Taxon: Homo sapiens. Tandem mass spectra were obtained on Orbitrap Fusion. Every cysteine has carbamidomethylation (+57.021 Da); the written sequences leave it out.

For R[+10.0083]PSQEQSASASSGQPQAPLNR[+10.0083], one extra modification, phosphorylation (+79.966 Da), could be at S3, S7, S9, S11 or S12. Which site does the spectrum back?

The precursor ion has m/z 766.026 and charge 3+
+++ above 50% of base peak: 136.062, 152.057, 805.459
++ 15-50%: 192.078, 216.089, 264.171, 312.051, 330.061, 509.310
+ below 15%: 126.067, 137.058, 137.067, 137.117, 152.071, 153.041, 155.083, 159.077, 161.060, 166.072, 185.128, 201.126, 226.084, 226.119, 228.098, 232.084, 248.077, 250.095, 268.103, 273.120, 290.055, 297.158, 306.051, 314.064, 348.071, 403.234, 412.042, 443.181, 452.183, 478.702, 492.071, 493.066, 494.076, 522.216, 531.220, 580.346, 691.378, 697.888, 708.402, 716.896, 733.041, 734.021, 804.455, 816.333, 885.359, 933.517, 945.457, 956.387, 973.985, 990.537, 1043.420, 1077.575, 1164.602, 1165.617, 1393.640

S3 fits b3++ at 216.089 and b6 at 816.333; the alternative, S7, fails to. Fits S3, not S9: b3++ at 216.089, b7++ at 452.183 and b6 at 816.333. Putting the modification on S3 matches b3++ at 216.089, b6 at 816.333 and y11 at 1164.602; putting it on S11 does not. S3 bears the modification, and the peptide is R[+10.0083]PS[+79.9663]QEQSASASSGQPQAPLNR[+10.0083].

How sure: probable, 95%
Peak labels:
185.128  y1
216.089  b3++
264.171  b2
273.120  int(SGQ)
297.158  int(PQA)
403.234  y7++
443.181  b7-H2O++
452.183  b7++
478.702  b8-H2O++
509.310  y4
522.216  b9-H2O++
531.220  b9++
580.346  y5
691.378  y6-NH3
708.402  y6
805.459  y7
816.333  b6
885.359  b7-H2O
933.517  y8
956.387  b8-H2O
990.537  y9
1043.420  b9-H2O
1077.575  y10
1164.602  y11
1165.617  y11 isotope
1393.640  b14-H3PO4